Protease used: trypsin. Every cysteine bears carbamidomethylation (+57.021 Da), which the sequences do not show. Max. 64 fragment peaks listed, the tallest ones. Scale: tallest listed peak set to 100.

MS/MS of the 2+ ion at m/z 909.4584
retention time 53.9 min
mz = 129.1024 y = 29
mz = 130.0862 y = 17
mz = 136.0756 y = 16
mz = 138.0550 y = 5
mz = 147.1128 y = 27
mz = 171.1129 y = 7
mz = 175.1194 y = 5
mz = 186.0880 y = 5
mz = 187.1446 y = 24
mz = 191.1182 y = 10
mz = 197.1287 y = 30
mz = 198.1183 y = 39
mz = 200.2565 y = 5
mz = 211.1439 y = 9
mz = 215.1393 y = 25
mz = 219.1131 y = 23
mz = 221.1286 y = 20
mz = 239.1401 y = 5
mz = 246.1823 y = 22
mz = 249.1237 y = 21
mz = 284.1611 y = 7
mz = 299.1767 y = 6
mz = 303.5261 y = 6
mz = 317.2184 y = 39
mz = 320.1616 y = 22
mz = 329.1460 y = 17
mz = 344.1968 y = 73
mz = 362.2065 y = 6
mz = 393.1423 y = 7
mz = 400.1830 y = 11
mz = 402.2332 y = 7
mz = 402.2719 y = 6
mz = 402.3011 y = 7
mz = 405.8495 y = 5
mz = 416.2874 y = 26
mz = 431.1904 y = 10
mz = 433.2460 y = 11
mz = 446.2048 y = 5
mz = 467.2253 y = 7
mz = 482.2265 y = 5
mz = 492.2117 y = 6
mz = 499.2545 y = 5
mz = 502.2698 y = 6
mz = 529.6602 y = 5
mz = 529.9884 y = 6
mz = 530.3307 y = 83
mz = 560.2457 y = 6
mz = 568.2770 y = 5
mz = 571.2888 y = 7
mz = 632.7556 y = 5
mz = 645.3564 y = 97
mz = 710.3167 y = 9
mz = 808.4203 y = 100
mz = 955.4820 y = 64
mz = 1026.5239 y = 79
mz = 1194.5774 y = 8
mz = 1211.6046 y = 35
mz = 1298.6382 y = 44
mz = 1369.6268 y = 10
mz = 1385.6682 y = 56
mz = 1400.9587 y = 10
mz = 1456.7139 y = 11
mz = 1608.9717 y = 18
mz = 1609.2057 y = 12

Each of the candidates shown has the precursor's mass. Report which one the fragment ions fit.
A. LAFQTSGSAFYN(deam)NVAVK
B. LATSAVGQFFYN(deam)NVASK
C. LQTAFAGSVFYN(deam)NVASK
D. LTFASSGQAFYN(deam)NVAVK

The answer is D. The counts of b and y ions that match are 9 for A, 1 for B, 1 for C and 16 for D.

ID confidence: 95%
Explained peaks: 808.4203 y7, 645.3564 y6, 530.3307 y5, 1026.5239 y9, 344.1968 b3-H2O, 955.4820 y8, 1385.6682 y13, 1298.6382 y12, 317.2184 y3, 1211.6046 y11, 197.1287 b2-H2O, 129.1024 y1-H2O, 147.1128 y1, 416.2874 y4, 215.1393 b2, 187.1446 a2, 219.1131 int. FA, 246.1823 y2, 320.1616 int. TFA, 249.1237 int. TF, 221.1286 int. TF-CO, 130.0862 y1-NH3, 329.1460 int. N(deam)NV, 136.0756 imm. Y, 433.2460 b4, 1456.7139 y14, 400.1830 int. N(deam)NVA, 191.1182 int. FA-CO, 1194.5774 y11-NH3, 393.1423 int. YN(deam)N, 171.1129 int. VA, 362.2065 b3, 492.2117 int. YN(deam)NV, 502.2698 b5-H2O, 186.0880 int. GQ